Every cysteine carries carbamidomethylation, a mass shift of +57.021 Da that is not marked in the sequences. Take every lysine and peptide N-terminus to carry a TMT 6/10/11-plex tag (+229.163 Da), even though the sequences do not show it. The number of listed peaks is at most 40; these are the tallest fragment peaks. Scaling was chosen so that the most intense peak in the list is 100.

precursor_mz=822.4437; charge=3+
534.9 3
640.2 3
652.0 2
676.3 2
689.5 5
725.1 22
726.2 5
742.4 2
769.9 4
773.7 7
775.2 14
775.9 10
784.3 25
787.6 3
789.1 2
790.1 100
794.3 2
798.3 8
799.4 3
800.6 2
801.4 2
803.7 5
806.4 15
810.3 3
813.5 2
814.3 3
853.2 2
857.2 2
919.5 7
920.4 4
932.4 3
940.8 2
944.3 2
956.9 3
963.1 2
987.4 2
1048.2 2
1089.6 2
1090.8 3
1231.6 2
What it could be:
* LGGPSASLRPLTS(ph)PSANSSK (0.80)
* LGGPSASLRPLT(ph)SPSANSSK (0.05)
* other (0.15)
Source protein: Tether containing UBX domain for GLUT4 (Aspscr1, Q8VBT9)
Protein positions: 267-286
Organism: Mus musculus
Marked peaks (top candidate): 790.1 = precursor-H3PO4³⁺; 725.1 = b13-H3PO4²⁺; 919.5 = y7; 773.7 = b14-H3PO4²⁺; 920.4 = y7 iso1; 640.2 = b11²⁺; 1089.6 = y9-H3PO4

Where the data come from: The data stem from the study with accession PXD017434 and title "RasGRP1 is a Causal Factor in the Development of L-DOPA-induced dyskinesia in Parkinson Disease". organism=Mus musculus. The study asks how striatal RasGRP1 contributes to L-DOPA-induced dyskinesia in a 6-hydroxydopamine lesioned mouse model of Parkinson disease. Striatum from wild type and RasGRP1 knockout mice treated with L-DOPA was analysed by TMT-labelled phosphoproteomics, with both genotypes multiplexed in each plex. Sample conditions: material: striatum; treatment: L-DOPA; extract: phosphopeptide enrichment (Fe-NTA). The digest was prepared with trypsin. Note that the data were acquired on Orbitrap Fusion with CID fragmentation. Fragment tolerance: 0.5 m/z.